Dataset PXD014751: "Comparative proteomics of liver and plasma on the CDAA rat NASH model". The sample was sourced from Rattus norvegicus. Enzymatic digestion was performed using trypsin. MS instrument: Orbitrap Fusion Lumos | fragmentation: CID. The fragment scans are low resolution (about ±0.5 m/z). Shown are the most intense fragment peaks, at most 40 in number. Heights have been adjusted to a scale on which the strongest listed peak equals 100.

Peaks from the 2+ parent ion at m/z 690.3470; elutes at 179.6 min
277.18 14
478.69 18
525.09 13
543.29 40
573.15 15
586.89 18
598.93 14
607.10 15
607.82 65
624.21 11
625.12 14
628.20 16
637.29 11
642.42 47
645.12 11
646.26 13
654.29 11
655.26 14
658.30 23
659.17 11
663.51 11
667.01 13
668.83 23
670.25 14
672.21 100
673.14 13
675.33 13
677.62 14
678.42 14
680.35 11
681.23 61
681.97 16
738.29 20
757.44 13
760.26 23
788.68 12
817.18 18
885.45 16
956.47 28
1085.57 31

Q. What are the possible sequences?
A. (tmt)-EALVDQAEEF (0.99)

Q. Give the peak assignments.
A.
y2-H2O	277.18
b3	543.29
b4	642.42
prec-H2O++	681.23
y6	738.29
b5	757.44
b6	885.45
b7	956.47
b8	1085.57

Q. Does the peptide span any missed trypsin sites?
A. It has none.